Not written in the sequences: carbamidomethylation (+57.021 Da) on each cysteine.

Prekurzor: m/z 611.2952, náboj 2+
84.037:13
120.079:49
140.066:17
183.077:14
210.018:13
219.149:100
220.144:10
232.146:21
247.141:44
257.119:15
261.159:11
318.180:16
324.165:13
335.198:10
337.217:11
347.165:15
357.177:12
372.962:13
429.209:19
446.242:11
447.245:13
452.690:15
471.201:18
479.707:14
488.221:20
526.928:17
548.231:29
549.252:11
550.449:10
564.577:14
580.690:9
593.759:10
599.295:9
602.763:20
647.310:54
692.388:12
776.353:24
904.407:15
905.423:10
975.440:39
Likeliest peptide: FVAQEVSNDGR [very strong]
Chemical formula: C51H80N16O19
Theoretical neutral mass: 1220.5786 Da
Error: -2.2 ppm
Explained intensity: 60%
Cleavages seen: 6 of 10
Protein's organism: Haloferax mediterranei
Precursor neutral mass: 1220.576 Da
Labelled peaks: 347.165 is y3, 548.231 is y5, 647.310 is y6, 324.165 is y6(2+), 776.353 is y7, 904.407 is y8, 975.440 is y9, 488.221 is y9(2+), 247.141 is b2, 318.180 is b3, 446.242 is b4, 479.707 is y9-NH3(2+), 429.209 is b4-NH3, 219.149 is a2, 357.177 is internal-QEV, 120.079 is immonium F

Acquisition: Source species: Haloferax mediterranei ATCC 33500. Conditions of this sample: strain: R-4 (ATCC 33500); material: membrane fraction (detergent micelles); genotype: wild type; treatment: anaerobic with 50 mM nitrate (denitrifying); time: 6 days anaerobic incubation; medium: 20% salt water with 0.5% yeast extract; extract: Triton X-100 solubilised membrane proteins; method: reversed-phase peptide LC, positive ESI QTOF, Auto MS/MS. The peptides come from proteins digested with trypsin. These are CID spectra.